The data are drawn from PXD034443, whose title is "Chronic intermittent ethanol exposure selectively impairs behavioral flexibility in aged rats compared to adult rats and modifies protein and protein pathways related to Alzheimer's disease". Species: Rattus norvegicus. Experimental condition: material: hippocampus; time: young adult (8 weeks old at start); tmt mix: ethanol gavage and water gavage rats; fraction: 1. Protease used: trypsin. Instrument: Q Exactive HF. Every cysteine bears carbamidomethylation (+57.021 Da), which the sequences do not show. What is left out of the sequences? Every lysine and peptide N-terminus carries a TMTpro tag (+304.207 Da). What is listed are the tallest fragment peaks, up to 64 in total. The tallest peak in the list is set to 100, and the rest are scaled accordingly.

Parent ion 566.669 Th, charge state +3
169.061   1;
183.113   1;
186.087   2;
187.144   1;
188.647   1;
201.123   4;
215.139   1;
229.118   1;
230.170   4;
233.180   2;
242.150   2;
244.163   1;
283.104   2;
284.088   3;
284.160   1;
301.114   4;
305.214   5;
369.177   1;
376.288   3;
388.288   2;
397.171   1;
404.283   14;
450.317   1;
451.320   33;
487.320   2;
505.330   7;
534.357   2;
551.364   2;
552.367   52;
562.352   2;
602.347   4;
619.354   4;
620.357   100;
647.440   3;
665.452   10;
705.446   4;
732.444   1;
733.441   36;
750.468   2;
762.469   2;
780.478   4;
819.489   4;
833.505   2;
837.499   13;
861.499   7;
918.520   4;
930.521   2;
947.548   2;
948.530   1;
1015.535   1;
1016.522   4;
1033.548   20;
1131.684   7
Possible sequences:
1. VTDLQGDLTK	confident
Modifications: only the fixed ones
Monoisotopic mass: 1696.9856 Da
Matched intensity: 89%
Backbone bonds with an ion: 9 of 9
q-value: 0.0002
Neutral mass: 1696.985 Da
Interpreted peaks:
451.320,y1+
552.367,y2+
665.452,y3+
780.478,y4+
837.499,y5+
404.283,b1+
505.330,b2+
620.357,b3+
733.441,b4+
861.499,b5+
918.520,b6+
1033.548,b7+
534.357,y2-H2O+
647.440,y3-H2O+
762.469,y4-H2O+
819.489,y5-H2O+
947.548,y6-H2O+
948.530,y6-NH3+
487.320,b2-H2O+
602.347,b3-H2O+
1015.535,b7-H2O+
1016.522,b7-NH3+
376.288,a1+
705.446,a4+
833.505,a5+
186.087,int(QG)
187.144,int(LT-CO)
201.123,int(DL-CO)
215.139,int(LT)
229.118,int(DL)
242.150,int(LQ)
301.114,int(QGD)
305.214,tag ion